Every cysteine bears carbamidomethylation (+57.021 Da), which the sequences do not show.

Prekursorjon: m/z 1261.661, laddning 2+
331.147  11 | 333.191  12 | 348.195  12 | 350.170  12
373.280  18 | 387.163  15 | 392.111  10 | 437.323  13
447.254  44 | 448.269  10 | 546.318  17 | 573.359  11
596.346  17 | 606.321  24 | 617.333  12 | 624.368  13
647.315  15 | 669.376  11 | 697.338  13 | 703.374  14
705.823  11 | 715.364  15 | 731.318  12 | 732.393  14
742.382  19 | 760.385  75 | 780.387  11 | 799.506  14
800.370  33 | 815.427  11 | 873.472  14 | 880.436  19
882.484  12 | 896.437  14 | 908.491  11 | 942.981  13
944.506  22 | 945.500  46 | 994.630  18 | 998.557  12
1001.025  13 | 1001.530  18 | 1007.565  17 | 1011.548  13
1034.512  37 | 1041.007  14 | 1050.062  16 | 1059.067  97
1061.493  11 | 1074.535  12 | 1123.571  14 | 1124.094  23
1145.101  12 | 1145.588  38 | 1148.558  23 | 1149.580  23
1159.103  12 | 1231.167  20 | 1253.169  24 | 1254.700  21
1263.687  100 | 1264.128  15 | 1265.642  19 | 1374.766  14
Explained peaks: 447.254 [y4]; 546.318 [y5 +V]; 1374.766 [y13]; 1059.067 [y21++]; 1123.571 [y22++ +E]; 647.315 [b6]; 760.385 [b7 +I]; 873.472 [b8 +L]; 944.506 [b9 +A]; 1001.530 [b10 +G]; 1148.558 [b11 +M(ox)]; 1050.062 [y21-H2O++]; 742.382 [b7-H2O]; 732.393 [a7]; 1253.169 [precursor-NH3++]
Top candidate: YIEPGSILAGM(ox)PATALFDIVNVSK
Reliability: 90%
Lower-ranked matches: none
PTMs: oxidation on M11; Formula: C115H184N26O35S; Bonds covered: 10 of 23; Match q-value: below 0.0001; From protein: Multidrug resistance protein MexA (mexA_1, A0A1G5BFU9); Observed mass: 2521.307 Da; Stretches of unproven order: Y1-I2, P4-S6, P12-I19, N21-K24

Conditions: This one is from Flavobacterium sp. F52. Sample conditions: strain: DSM2064 (UW101); material: whole cells; medium: minimal A medium with xyloglucan. The sample was digested using trypsin. The spectra were recorded on Orbitrap Fusion.